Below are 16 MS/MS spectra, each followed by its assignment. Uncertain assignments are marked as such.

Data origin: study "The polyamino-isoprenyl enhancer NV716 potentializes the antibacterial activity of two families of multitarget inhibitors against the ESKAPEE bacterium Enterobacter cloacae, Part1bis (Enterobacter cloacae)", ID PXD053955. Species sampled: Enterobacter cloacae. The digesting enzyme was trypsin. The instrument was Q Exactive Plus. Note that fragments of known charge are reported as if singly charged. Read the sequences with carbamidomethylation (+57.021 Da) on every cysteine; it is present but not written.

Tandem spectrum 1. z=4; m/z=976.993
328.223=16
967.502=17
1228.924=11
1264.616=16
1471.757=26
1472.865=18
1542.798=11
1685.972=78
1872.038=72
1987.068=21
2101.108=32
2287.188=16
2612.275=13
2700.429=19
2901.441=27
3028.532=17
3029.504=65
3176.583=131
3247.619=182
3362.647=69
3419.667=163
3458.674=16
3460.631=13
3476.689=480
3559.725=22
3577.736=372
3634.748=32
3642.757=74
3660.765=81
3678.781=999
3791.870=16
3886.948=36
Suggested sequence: LITTGGDAFEAEREQWNDAN[Deamidated]NVLTLRPGVVIGYER
Probability correct: 45%
Next best: LITTGGDAFEAEREQWNDAN[Deamidated]NVLTIRPGVVIGYER [45%]
Fragment matches (best match):
328.223	b3
967.502	y25^3+
1472.865	y13
1685.972	y15
1872.038	y17
1987.068	y18
2101.108	y19
2287.188	y20
3029.504	y26
3176.583	y27
3247.619	y28
3362.647	y29
3419.667	y30
3458.674	y31-H2O
3476.689	y31
3559.725	y32-H2O
3577.736	y32
3660.765	y33-H2O
3678.781	y33
3791.870	y34

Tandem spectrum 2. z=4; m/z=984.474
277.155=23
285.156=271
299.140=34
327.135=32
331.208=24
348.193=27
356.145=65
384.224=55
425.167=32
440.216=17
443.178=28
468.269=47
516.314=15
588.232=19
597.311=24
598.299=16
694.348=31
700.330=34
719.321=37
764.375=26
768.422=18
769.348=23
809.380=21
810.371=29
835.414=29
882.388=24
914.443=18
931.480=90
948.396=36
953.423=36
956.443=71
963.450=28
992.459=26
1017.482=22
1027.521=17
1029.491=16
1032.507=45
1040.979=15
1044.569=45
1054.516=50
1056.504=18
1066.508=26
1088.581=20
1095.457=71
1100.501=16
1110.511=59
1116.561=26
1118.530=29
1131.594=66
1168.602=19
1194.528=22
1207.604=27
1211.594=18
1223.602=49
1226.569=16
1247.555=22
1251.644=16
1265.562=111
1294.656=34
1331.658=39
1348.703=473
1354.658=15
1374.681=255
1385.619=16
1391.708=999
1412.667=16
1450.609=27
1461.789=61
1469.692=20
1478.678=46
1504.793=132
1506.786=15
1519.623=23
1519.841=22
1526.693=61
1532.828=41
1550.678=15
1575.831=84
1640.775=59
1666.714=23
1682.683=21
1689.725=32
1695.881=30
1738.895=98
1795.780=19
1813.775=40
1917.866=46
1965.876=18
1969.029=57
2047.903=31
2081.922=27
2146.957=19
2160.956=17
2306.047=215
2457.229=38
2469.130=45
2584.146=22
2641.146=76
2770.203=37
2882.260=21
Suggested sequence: NVAVFDTAFHQTM[Oxidation]PEESYLYALPYSLYK[Carbamyl]EHGVR
Probability correct: 85%
Fragment matches:
277.155	internal-YL
285.156	b3
331.208	y3
348.193	internal-LYA
356.145	internal-PEE
384.224	b4
440.216	internal-YLY
443.178	internal-PEES
468.269	y4
597.311	y5
914.443	y7-NH3
931.480	y7
1044.569	y8
1131.594	y9
1294.656	y10
1374.681	y11-NH3
1391.708	y11
1478.678	b13
1504.793	y12
1575.831	y13
1640.775	b15-CH4SO
1738.895	y14
2457.229	y20

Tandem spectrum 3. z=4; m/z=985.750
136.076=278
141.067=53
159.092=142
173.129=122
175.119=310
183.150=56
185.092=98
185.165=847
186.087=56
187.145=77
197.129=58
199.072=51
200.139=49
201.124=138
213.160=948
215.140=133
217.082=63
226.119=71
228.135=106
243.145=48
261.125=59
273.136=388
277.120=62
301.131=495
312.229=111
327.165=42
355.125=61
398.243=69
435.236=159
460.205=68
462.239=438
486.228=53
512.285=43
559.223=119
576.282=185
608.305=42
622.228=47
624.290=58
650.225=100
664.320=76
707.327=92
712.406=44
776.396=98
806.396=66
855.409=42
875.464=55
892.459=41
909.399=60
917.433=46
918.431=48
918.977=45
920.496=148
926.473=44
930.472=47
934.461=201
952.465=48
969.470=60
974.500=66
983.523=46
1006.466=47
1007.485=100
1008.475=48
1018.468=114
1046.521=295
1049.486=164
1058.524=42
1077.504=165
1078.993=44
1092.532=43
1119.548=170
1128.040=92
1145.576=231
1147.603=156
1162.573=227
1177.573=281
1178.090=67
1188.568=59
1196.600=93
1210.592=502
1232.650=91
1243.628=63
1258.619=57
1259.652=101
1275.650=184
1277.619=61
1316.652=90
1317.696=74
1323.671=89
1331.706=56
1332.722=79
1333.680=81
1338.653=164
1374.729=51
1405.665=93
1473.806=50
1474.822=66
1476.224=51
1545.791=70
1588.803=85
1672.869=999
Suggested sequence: VLVTGGSGYIGSHTCVQLLQSGHDVVILDNLCNSK[Carbamyl]R
Probability correct: 30%
Fragment matches:
136.076	Y immonium
175.119	y1
185.165	a2
213.160	b2
312.229	b3
707.327	y5
917.433	y7-NH3
918.431	y7-NH3 isotope
926.473	y16-H2O^2+
934.461	y7
1049.486	y8
1162.573	y9
1258.619	y10-NH3
1275.650	y10
1374.729	y11
1473.806	y12
1588.803	b16

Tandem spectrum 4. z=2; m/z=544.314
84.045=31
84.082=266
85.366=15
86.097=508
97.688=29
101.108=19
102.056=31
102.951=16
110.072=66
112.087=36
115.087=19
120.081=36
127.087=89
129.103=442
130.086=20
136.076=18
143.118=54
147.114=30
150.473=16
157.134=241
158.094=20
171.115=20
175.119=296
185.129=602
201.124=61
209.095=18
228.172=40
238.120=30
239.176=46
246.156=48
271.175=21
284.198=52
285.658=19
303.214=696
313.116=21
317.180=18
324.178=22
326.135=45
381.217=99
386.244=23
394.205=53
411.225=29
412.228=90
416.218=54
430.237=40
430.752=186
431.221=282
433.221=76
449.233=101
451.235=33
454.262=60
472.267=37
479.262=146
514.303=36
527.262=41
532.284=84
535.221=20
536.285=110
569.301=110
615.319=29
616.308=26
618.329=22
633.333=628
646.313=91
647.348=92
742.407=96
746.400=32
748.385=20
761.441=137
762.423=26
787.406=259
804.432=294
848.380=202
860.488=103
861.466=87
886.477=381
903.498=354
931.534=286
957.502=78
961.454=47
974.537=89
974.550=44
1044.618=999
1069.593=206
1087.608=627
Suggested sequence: IAVK[Carbamyl]TNDKR
Probability correct: 90%
Fragment matches:
84.082	K-NH3 immonium
86.097	L/I immonium
101.108	K immonium
112.087	R-NH3 immonium
143.118	internal-AV-CO
157.134	a2
158.094	y1-NH3
171.115	internal-AV
175.119	y1
185.129	b2
271.175	internal-VK[Carbamyl]
284.198	b3
303.214	y2
394.205	y6-NH3^2+
479.262	y8-NH3^2+
532.284	y4
615.319	y5-H2O
616.308	y5-NH3
633.333	y5
787.406	y6-NH3
804.432	y6
886.477	y7-NH3
903.498	y7
974.537	y8

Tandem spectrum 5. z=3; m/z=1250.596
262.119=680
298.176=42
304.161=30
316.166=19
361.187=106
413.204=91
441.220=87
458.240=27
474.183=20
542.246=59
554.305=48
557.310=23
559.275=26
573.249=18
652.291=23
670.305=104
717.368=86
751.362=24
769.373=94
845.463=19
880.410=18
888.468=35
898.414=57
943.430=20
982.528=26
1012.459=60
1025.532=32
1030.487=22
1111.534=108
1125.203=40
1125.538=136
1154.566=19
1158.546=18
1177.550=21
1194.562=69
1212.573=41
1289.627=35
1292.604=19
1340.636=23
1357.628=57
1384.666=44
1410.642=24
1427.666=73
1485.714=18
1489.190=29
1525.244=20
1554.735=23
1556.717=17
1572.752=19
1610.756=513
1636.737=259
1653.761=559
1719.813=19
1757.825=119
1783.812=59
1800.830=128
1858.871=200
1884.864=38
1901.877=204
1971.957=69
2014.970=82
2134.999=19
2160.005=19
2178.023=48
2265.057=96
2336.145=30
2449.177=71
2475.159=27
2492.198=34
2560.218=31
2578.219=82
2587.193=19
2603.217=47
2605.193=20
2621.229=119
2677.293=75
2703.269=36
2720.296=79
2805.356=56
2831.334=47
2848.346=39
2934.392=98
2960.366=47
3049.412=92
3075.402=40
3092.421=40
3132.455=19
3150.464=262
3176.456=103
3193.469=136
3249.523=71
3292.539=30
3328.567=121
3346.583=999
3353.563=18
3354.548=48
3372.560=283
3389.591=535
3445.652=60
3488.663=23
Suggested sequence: FNVPVTDEQVENLSYITFPEGSEEHK[Carbamyl]YLHER
Probability correct: 85%
Fragment matches:
262.119	b2
298.176	internal-PVT
304.161	y2
361.187	b3
413.204	internal-PVTD
441.220	y3
458.240	b4
474.183	internal-TDEQ
542.246	internal-PVTDE
554.305	y4
557.310	b5
670.305	internal-PVTDEQ
717.368	y5
888.468	y6
1025.532	y7
1030.487	b9
1111.534	b10-H2O
1154.566	y8
1410.642	y11-NH3
1427.666	y11
1485.714	b13
1489.190	y24^2+
1554.735	b14-H2O
1556.717	y12
1572.752	b14
1636.737	y13-NH3
1653.761	y13
1783.812	y14-NH3
1800.830	y14
1884.864	y15-NH3
1901.877	y15
2014.970	y16
2160.005	y17-H2O
2178.023	y17
2265.057	y18
2475.159	y20-NH3
2492.198	y20
2578.219	b23-H2O
2603.217	y21-H2O
2621.229	y21
2703.269	y22-NH3
2720.296	y22
2831.334	y23-NH3
2848.346	y23
2960.366	y24-NH3
3075.402	y25-NH3
3092.421	y25
3176.456	y26-NH3
3193.469	y26
3292.539	y27
3372.560	y28-NH3
3389.591	y28
3488.663	y29

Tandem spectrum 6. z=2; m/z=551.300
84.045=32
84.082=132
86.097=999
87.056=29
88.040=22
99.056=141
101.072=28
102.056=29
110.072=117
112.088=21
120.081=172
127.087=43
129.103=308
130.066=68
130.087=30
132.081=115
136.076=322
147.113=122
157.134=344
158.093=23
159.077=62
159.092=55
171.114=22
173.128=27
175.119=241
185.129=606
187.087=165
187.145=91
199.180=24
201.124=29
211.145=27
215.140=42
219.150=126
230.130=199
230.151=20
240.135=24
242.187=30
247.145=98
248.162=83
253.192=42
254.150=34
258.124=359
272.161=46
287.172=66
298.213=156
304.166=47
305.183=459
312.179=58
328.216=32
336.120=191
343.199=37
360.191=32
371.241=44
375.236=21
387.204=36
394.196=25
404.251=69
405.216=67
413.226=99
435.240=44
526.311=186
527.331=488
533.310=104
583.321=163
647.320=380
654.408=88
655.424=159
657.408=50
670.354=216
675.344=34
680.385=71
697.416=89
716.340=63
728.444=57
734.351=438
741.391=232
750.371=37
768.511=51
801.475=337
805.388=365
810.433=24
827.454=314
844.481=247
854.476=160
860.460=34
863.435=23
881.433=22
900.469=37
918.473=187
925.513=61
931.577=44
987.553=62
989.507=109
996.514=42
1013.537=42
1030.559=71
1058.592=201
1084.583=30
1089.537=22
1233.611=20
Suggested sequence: AWFK[Carbamyl]LTHR
Probability correct: 90%
Fragment matches:
86.097	L/I immonium
110.072	H immonium
112.088	R-NH3 immonium
120.081	F immonium
158.093	y1-NH3
159.092	W immonium
175.119	y1
230.130	a2
258.124	b2
312.179	y2
387.204	b6-NH3^2+
413.226	y3
526.311	y4
533.310	internal-FK[Carbamyl]LT
680.385	y5-NH3
697.416	y5
827.454	y6-NH3
844.481	y6
1013.537	y7-NH3
1030.559	y7

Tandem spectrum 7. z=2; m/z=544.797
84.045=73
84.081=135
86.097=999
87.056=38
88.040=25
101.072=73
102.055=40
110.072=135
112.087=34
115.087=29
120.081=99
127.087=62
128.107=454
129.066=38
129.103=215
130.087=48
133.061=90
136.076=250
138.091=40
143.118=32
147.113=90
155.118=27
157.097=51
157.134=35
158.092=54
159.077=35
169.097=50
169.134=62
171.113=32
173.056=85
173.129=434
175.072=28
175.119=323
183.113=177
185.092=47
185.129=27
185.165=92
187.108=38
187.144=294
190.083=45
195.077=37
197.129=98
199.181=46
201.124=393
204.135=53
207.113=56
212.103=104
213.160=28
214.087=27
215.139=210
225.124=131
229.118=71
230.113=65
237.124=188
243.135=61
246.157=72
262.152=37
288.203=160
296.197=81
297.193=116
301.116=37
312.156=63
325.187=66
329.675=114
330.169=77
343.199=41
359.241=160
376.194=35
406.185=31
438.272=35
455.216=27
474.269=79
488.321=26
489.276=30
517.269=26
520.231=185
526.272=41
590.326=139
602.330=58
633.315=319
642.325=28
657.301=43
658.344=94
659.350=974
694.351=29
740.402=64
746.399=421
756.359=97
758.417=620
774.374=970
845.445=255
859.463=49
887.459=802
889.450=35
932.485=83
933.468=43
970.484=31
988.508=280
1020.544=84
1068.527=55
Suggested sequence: VTLDGQDIAR isolated at M+1
Probability correct: 90%
Fragment matches:
84.045	Q-NH3 immonium
86.097	L/I immonium
88.040	D immonium
101.072	Q immonium
112.087	R-NH3 immonium
157.134	internal-IA-CO
158.092	y1-NH3
173.056	internal-DG
173.129	a2
175.119	y1
183.113	b2-H2O
185.129	internal-IA
187.144	internal-TL-CO
197.129	internal-TL-H2O
201.124	b2
215.139	internal-TL
229.118	internal-LD
246.157	y2
296.197	b3-H2O
301.116	internal-DGQ
312.156	internal-TLD-H2O
330.169	internal-TLD
359.241	y3
474.269	y4
602.330	y5
642.325	y6-NH3
659.350	y6
756.359	y7-H2O
774.374	y7
887.459	y8
988.508	y9

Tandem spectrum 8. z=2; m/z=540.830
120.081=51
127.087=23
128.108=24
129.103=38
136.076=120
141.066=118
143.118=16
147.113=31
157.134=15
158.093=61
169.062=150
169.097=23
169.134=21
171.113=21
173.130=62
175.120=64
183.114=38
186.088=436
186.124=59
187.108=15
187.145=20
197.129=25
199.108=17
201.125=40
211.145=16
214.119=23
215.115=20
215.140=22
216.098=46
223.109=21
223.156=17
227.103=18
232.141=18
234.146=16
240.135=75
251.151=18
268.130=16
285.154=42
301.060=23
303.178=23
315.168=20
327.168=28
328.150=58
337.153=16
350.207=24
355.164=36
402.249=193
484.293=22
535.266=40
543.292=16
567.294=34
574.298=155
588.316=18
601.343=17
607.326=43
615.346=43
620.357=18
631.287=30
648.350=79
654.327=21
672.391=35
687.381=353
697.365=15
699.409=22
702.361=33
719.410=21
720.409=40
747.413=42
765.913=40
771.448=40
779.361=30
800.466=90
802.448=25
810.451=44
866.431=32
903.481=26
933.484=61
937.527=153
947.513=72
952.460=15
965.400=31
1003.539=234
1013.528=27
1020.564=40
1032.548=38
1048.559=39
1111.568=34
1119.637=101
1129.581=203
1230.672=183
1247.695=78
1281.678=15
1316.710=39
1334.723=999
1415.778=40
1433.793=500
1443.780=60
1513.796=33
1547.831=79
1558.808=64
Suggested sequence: IPVVASPK[Carbamyl]AR
Probability correct: 40%
Fragment matches:
158.093	y1-NH3
175.120	y1
211.145	b2
484.293	y9^2+
601.343	y5
672.391	y6
771.448	y7

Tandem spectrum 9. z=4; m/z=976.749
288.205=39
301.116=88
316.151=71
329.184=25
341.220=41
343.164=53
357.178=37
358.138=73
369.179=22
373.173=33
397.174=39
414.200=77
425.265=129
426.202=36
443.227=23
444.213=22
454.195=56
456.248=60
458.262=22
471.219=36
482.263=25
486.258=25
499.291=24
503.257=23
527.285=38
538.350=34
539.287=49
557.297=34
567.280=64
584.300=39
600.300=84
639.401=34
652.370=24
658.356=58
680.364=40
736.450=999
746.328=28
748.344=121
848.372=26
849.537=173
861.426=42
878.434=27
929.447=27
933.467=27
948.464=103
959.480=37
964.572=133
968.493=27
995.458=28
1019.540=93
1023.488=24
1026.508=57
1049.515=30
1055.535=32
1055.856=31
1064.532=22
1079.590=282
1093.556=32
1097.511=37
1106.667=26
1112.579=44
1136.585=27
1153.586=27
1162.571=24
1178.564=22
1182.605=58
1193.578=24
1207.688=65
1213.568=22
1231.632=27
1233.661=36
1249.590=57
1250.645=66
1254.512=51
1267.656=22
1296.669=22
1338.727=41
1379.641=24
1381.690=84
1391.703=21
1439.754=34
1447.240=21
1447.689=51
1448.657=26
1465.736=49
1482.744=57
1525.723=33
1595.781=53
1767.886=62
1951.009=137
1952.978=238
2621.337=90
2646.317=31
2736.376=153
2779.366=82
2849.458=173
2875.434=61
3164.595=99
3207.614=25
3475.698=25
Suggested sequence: none found

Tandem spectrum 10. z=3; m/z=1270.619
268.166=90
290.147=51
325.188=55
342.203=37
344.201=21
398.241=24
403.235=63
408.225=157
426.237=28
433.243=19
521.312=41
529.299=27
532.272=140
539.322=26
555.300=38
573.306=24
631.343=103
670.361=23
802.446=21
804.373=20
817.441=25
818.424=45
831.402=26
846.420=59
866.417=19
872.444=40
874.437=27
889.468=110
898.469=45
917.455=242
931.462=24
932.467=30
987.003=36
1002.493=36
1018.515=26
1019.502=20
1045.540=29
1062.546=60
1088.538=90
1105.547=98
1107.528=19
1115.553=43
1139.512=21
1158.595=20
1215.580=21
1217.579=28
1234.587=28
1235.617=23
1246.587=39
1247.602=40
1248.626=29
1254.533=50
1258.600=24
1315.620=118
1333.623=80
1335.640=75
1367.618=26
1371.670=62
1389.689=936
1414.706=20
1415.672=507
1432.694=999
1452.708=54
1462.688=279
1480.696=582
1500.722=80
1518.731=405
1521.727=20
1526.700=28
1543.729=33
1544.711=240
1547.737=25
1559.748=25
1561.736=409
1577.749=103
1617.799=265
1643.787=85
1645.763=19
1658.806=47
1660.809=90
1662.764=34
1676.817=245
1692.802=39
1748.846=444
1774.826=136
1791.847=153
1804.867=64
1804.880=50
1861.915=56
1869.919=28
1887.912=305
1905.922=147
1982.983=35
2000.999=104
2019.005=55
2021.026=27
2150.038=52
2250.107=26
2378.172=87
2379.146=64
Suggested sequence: LIDYGFHAPTMSFPVAGTLMVEPTESESK[Carbamyl]VELDR
Probability correct: 90%
Fragment matches:
268.166	internal-PVA
290.147	y2
325.188	internal-PVAG
342.203	b3
344.201	internal-LMV
403.235	y3
426.237	internal-PVAGT
532.272	y4
539.322	internal-PVAGTL
631.343	y5
802.446	y6
818.424	a7
846.420	b7
872.444	y7-NH3
874.437	b16^2+
889.468	y7
917.455	b8
1018.515	y8
1088.538	y9-NH3
1105.547	y9
1115.553	b10
1217.579	y10-NH3
1234.587	y10
1246.587	b11
1315.620	b12-H2O
1333.623	b12
1335.640	y11
1389.689	y25-H2O^2+
1415.672	y12-NH3
1432.694	y12
1452.708	a13
1462.688	b13-H2O
1480.696	b13
1543.729	y13-H2O
1544.711	y13-NH3
1559.748	b14-H2O
1561.736	y13
1577.749	b14
1643.787	y14-NH3
1658.806	b15-H2O
1660.809	y14
1676.817	b15
1774.826	y15-NH3
1791.847	y15
1804.867	b17
1887.912	b18-H2O
1905.922	b18
2000.999	b19-H2O
2019.005	b19
2150.038	b20
2378.172	b22

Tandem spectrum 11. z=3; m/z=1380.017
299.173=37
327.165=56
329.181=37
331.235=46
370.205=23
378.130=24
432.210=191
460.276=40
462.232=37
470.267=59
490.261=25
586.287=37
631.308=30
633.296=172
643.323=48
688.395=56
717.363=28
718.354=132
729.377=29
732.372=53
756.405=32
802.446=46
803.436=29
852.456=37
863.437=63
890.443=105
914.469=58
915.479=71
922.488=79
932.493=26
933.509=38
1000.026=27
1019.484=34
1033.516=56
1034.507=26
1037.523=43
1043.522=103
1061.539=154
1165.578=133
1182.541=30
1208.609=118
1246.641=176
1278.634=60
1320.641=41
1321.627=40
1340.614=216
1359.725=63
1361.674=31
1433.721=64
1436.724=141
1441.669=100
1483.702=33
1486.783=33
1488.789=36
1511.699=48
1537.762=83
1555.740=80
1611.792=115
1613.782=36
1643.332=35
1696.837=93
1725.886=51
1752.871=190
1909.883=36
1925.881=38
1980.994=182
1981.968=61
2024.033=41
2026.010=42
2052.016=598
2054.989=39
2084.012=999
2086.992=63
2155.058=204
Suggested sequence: DFDAIRPVFFSTSQLGQAAPSFGGTTGTLQDAYDLEALK isolated at M+3
Probability correct: 99%
Fragment matches:
299.173	internal-QLG
327.165	internal-AAPS
329.181	internal-SQL
331.235	y3
370.205	internal-LGQA
378.130	b3
460.276	y4
631.308	y11-NH3^2+
688.395	y6
718.354	b6
914.469	b8
915.479	b8 isotope
922.488	y8
1033.516	y20-H2O^2+
1037.523	y9
1043.522	b9-H2O
1061.539	b9
1165.578	y10
1208.609	b10
1278.634	y11
1361.674	y12-H2O
1436.724	y13
1483.702	b13
1537.762	y14
1611.792	b14
1752.871	y17
1980.994	b18
2024.033	a19
2052.016	b19
2084.012	y20
2155.058	y21

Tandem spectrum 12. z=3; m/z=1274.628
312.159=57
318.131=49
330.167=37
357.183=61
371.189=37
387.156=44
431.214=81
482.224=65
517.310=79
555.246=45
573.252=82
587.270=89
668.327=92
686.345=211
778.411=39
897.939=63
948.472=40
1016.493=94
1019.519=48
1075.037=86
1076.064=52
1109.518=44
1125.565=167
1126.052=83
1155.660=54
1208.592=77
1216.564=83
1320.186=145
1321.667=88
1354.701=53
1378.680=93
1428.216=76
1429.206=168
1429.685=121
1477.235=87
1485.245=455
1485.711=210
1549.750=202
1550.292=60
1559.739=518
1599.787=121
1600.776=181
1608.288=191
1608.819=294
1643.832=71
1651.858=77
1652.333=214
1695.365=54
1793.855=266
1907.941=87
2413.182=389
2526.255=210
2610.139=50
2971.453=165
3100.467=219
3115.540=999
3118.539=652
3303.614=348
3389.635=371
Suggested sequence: ITDTSSVFNTDLLYTIELGHGLNVAECMAHSALAR isolated at M+2
Probability correct: 85%
Next best: ITDTSSVFN[Deamidated]TDLLYTIELGHGLNVAECMAHSALAR isolated at M+1 [15%]
Fragment matches (best match):
312.159	b3-H2O
318.131	internal-TDT
330.167	b3
431.214	b4
517.310	y5
573.252	y10^2+
587.270	b6-H2O
686.345	b7-H2O
1016.493	y9
1075.037	y20^2+
1125.565	y21^2+
1216.564	y11
1320.186	y24^2+
1428.216	y26^2+
1429.685	y13
1485.245	y27^2+
1549.750	y28-H2O^2+
1599.787	y15
1608.288	y29^2+
1695.365	y31^2+
1793.855	y17
2413.182	y22
2526.255	y23
3303.614	b30
3389.635	y31

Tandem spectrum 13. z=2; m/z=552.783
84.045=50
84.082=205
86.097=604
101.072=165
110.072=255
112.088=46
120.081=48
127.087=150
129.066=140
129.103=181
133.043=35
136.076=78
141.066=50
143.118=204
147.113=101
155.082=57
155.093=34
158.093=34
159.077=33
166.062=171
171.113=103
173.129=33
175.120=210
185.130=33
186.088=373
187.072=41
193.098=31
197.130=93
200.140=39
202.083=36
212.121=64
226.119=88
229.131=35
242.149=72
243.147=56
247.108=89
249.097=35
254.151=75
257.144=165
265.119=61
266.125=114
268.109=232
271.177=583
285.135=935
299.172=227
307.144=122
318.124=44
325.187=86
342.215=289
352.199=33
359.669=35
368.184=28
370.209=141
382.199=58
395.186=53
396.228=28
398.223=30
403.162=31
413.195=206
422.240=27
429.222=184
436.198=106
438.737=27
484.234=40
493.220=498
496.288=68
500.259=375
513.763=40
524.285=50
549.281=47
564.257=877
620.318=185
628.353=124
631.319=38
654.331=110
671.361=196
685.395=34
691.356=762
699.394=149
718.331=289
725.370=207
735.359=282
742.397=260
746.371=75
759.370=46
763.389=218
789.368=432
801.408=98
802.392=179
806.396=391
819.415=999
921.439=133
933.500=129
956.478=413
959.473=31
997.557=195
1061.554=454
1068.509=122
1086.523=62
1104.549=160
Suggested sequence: FHQAALTCR isolated at M+1
Probability correct: 90%
Fragment matches:
84.045	Q-NH3 immonium
86.097	L/I immonium
101.072	Q immonium
110.072	H immonium
112.088	R-NH3 immonium
120.081	F immonium
133.043	C(cam) immonium
158.093	y1-NH3
175.120	y1
257.144	a2
285.135	b2
318.124	y2-NH3
395.186	b3-H2O
413.195	b3
436.198	y3
484.234	b4
549.281	y4
620.318	y5
691.356	y6
801.408	y7-H2O
802.392	y7-NH3
819.415	y7
956.478	y8

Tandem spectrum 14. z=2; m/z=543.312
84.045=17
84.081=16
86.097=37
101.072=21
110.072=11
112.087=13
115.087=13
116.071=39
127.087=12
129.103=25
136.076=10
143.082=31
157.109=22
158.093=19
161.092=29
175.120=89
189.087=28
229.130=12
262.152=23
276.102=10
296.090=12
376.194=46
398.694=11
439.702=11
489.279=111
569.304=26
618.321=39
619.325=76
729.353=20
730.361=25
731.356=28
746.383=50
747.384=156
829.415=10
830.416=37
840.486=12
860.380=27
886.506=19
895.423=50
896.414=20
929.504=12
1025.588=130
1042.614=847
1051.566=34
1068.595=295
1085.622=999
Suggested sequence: RQEK[Carbamyl]ALAAR
Probability correct: 30%
Next best: RNLGGNVSIR [10%]
Fragment matches (best match):
84.045	E-H2O immonium
86.097	L/I immonium
101.072	Q immonium
112.087	R-NH3 immonium
157.109	y1-H2O
158.093	y1-NH3
175.120	y1
229.130	y2-NH3
929.504	y8
1085.622	parent

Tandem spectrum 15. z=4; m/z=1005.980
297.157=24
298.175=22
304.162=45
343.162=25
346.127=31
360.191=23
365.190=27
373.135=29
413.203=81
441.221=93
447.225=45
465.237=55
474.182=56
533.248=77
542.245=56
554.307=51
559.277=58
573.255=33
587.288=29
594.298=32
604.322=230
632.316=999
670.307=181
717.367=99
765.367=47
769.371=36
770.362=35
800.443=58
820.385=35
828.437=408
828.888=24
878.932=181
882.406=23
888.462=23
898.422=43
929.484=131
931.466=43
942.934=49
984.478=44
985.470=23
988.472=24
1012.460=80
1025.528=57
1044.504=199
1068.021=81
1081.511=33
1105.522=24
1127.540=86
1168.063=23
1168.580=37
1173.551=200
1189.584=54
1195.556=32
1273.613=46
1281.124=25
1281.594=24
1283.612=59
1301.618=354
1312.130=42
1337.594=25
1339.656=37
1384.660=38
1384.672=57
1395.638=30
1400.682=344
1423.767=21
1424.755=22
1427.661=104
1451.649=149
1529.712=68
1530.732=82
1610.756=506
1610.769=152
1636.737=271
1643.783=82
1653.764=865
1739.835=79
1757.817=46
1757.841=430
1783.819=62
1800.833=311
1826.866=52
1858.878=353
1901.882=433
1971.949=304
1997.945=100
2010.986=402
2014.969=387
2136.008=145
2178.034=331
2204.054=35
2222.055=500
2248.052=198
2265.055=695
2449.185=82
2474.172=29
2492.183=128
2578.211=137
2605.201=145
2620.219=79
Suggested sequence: DRFNVPVTDEQVENLSYITFPEGSEEHK[Carbamyl]YLHER
Probability correct: 90%
Fragment matches:
298.175	internal-PVT
304.162	y2
343.162	internal-VEN
346.127	internal-TDE
365.190	b6^2+
373.135	internal-DEQ
413.203	internal-PVTD
441.221	y3
465.237	internal-SYIT
474.182	internal-TDEQ
533.248	b4
542.245	internal-PVTDE
554.307	y4
587.288	b10^2+
604.322	a5
632.316	b5
670.307	internal-PVTDEQ
717.367	y5
765.367	b13^2+
800.443	a7
828.437	b7
878.932	b15^2+
888.462	y6
929.484	b8
942.934	y15-NH3^2+
1025.528	y7
1044.504	b9
1173.551	b10
1189.584	y19^2+
1273.613	a11
1283.612	y9
1301.618	b11
1400.682	b12
1427.661	y11
1529.712	b13
1636.737	y13-NH3
1643.783	b14
1653.764	y13
1739.835	b15-NH3
1783.819	y14-NH3
1800.833	y14
1826.866	b16-NH3
1901.882	y15
1997.945	y16-NH3
2014.969	y16
2178.034	y17
2204.054	b19-NH3
2248.052	y18-NH3
2265.055	y18
2474.172	y20-H2O
2492.183	y20

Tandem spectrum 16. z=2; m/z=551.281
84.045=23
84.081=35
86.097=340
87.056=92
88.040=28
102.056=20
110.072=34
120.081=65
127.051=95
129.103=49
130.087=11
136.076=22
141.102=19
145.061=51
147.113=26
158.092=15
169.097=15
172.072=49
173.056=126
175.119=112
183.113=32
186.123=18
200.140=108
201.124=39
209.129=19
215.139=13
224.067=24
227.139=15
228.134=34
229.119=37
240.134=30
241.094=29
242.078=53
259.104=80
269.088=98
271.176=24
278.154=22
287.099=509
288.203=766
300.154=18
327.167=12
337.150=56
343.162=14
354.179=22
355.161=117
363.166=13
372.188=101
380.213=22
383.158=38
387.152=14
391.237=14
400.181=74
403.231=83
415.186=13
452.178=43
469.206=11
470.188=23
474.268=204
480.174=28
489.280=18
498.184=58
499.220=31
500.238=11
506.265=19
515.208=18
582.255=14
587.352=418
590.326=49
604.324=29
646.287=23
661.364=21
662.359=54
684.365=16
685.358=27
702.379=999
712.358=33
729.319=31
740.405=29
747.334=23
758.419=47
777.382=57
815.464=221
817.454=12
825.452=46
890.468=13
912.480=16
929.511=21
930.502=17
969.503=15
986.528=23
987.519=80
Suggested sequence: N[Deamidated]GNIDLADLR
Probability correct: 95%
Fragment matches:
86.097	L/I immonium
87.056	N immonium
88.040	a1
145.061	a2
158.092	y1-NH3
172.072	internal-GN
173.056	b2
175.119	y1
200.140	internal-NI-CO
201.124	internal-ID-CO
228.134	internal-NI
229.119	internal-ID
259.104	a3
269.088	b3-H2O
271.176	y2-NH3
287.099	b3
288.203	y2
300.154	internal-DLA
343.162	internal-NID
372.188	a4
383.158	b4-NH3
400.181	b4
403.231	y3
415.186	internal-DLAD
474.268	y4
498.184	b5-NH3
515.208	b5
587.352	y5
684.365	y6-H2O
685.358	y6-NH3
702.379	y6
815.464	y7
912.480	y8-NH3
929.511	y8
969.503	y9-NH3
986.528	y9